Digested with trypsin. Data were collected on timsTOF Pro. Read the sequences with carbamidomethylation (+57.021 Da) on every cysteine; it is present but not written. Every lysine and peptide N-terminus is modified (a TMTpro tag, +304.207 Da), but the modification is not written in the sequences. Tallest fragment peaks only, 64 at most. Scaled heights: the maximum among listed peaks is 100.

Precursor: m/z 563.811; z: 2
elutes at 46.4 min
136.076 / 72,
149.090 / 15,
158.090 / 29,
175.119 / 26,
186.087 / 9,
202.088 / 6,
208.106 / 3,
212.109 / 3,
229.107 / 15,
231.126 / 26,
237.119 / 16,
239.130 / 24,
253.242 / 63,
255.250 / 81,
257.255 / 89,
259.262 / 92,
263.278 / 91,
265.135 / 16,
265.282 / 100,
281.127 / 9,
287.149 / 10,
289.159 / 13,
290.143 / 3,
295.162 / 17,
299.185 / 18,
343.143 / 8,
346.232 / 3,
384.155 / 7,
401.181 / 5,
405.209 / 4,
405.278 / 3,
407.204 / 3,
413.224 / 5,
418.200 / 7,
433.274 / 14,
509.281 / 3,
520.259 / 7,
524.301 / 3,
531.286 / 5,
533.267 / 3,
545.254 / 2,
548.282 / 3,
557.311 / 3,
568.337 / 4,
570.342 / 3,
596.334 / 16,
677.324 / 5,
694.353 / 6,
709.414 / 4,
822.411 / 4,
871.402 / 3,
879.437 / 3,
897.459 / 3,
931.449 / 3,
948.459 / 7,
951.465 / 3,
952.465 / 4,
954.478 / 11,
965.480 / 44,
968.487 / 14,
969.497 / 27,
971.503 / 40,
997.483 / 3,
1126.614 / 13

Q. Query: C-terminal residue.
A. Arginine (R)

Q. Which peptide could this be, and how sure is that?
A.
1. AGYLNER [fairly confident]

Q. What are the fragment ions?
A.
imm(Y) 136.076
y1-NH3 158.090
y1 175.119
y3-NH3 401.181
a2 405.278
y3 418.200
b2 433.274
y4 531.286
a3 568.337
b3 596.334
y5-NH3 677.324
y5 694.353
b4 709.414
precursor 1126.614

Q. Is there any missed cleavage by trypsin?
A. Count: 0.